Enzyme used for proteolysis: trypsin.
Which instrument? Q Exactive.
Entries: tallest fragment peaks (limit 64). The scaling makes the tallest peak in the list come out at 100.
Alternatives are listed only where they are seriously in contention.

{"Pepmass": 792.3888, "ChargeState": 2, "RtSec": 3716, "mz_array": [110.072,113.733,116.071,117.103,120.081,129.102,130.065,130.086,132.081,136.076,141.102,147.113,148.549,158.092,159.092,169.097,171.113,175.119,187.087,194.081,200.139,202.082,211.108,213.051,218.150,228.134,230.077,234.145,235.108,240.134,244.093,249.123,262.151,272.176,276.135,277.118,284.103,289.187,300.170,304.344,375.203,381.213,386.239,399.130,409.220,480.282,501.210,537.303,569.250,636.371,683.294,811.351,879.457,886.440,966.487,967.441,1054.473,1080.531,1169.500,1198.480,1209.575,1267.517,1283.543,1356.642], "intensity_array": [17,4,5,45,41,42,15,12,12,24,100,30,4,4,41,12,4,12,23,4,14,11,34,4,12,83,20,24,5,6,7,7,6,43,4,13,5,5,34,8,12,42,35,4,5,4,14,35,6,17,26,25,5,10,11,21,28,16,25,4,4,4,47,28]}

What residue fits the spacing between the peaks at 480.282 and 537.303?
The gap amounts to 57.021; the matching residue is glycine (G) at residue mass 57.021.

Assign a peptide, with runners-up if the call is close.
VQFENSNEVGVFSK
Est. probability: 99%

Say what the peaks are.
147.11	y1
234.15	y2
381.21	y3
480.28	y4
537.30	y5
636.37	y6
879.46	y8
966.49	y9
1080.53	y10
1209.58	y11
1356.64	y12
228.13	b2
375.20	b3
129.10	y1-H2O
130.09	y1-NH3
211.11	b2-NH3
200.14	a2
120.08	immonium F
Further peaks fit a co-eluting peptide: LWNDSGVQNC(cam)FSR, charge 2, m/z 791.86; its peaks: y1 175.12, y2 262.15, b2 300.17, y3 409.22, y4 569.25, y5 683.29, y6 811.35, y8 967.44, y9 1054.47, y10 1169.50, y11 1283.54